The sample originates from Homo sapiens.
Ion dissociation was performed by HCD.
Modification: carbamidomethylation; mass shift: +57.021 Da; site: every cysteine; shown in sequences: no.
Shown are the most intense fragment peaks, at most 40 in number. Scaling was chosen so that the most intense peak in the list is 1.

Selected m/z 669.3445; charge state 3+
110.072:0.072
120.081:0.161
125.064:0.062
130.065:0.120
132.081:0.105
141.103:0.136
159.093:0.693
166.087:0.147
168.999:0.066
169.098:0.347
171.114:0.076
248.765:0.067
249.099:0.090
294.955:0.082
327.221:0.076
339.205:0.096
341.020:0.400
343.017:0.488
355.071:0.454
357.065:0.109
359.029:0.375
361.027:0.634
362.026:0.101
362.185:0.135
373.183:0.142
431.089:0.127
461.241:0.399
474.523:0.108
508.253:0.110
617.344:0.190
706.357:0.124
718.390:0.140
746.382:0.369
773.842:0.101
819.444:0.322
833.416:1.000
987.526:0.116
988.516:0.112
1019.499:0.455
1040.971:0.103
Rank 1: TPLQHELPAWSERPPTF - 0.99
Modified residues: none
Mass error: +2.9 ppm
Intensity explained: 57%
Cleavages seen: 8 of 16
From protein: 5'-nucleotidase domain-containing protein 3 (NT5DC3, Q86UY8)
Residues: 521-537
Measured neutral mass: 2005.012 Da
Order not shown by the fragments: T1-E6, P8-A9, P14-T16
Fragment ions: 166.09 -> y1 | 461.24 -> y4 | 617.34 -> y5 | 746.38 -> y6 | 833.42 -> y7 | 1019.50 -> y8 | 706.36 -> b6 | 819.44 -> b7 | 987.53 -> b9 | 171.11 -> a2 | 141.10 -> internal PA-CO | 169.10 -> internal PA | 339.21 -> internal PLQ | 373.18 -> internal SER | 508.25 -> internal LQHE | 718.39 -> internal PLQHEL | 110.07 -> imm. H | 120.08 -> imm. F | 159.09 -> imm. W